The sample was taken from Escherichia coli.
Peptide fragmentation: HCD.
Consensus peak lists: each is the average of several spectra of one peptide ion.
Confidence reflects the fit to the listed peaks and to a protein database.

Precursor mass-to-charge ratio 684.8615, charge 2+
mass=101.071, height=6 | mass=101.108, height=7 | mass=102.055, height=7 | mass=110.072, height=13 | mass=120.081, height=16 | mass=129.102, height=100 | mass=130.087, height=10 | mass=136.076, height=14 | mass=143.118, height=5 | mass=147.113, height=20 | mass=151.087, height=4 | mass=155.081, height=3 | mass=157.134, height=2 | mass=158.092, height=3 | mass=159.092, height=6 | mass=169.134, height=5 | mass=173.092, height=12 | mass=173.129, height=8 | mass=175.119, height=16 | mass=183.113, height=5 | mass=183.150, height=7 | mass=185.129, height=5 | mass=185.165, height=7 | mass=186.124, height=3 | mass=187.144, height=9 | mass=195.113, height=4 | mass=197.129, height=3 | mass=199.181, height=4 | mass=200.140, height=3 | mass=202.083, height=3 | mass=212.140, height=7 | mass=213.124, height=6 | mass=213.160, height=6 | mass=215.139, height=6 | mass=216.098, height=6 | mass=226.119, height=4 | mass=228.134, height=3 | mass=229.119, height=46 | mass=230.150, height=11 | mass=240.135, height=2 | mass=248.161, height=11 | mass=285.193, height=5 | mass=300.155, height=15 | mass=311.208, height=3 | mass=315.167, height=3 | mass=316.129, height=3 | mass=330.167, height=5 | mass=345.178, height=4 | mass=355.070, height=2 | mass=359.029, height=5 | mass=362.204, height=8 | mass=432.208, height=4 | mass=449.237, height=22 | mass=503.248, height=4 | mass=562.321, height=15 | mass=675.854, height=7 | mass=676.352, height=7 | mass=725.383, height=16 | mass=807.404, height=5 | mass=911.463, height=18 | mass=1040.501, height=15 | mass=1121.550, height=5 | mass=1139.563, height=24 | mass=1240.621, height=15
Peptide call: KTVEWYLSNTK
Confidence in the match: 99%
Also possible: n/a
Mods: none
Chemical formula: C63H97N15O19
Calculated monoisotopic mass: 1367.7085 Da
Share of listed intensity explained: 64%
Protein's organism: Escherichia coli
Ion assignments:
101.11,a1
102.06,immonium E
129.10,y1-H2O
130.09,y1-NH3
136.08,immonium Y
147.11,y1
159.09,immonium W
202.08,SN internal
212.14,b2-H2O
213.12,b2-NH3
216.10,NT internal
229.12,VE internal
230.15,b2
248.16,y2
311.21,b3-H2O
315.17,LSN internal
316.13,EW internal
330.17,TVE internal
345.18,y3-NH3
362.20,y3
432.21,y4-NH3
449.24,y4
562.32,y5
675.85,p-H2O 2+
676.35,p-NH3 2+
725.38,y6
807.40,b6
911.46,y7
1040.50,y8
1240.62,y10